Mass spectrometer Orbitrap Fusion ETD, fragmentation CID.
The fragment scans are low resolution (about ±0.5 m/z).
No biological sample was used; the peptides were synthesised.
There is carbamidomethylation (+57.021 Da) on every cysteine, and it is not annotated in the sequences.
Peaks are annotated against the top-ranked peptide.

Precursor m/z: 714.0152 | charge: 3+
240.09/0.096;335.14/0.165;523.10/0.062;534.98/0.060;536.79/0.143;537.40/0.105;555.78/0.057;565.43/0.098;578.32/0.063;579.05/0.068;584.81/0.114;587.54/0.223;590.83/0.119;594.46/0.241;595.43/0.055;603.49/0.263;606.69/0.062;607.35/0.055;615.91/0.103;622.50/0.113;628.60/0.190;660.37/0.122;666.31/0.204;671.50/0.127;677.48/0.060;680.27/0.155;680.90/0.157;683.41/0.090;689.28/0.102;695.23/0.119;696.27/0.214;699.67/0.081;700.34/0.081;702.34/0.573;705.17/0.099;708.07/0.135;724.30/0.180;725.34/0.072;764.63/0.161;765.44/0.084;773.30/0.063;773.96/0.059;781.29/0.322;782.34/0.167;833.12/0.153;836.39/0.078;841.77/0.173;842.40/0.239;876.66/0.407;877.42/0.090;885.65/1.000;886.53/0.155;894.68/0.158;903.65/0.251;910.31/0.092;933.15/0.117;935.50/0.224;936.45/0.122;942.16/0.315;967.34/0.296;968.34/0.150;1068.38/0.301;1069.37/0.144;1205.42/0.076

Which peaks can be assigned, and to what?
y15(2+)	885.65
y6	781.29
y16(2+)	942.16
y9	1068.38
y8	967.34
y10(2+)	603.49
b17(2+)	903.65
b9	935.50
b11(2+)	587.54
y17(3+)	666.31
y16(3+)	628.60
y5	724.30
y14(2+)	841.77
y6+i	782.34
y2	335.14
b13(2+)	680.27
y8+i	968.34
y9+i	1069.37
b10(2+)	536.79
precursor-H2O(3+)	708.07
b13-H2O(2+)	671.50
b9+i	936.45
y15(3+)	590.83
b12(2+)	615.91
b3-H2O	240.09
y7	910.31
b8	836.39
y10	1205.42
y5+i	725.34
y13(2+)	773.30
y9(2+)	534.98

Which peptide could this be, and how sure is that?
GSLISHQLVHTGEGPYECR (99%)

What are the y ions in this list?
y2, y5, y6, y7, y8, y9, y10, y13, y14, y15, y16 and y17.

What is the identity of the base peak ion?
m/z 885.65: y15(2+), the last 15 residues (SHQLVHTGEGPYECR), charge 2+.

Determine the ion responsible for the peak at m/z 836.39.
m/z 836.39 is due to b8, that is, the first 8 residues (GSLISHQL), charge 1+.

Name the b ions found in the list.
b8, b9, b10, b11, b12, b13 and b17.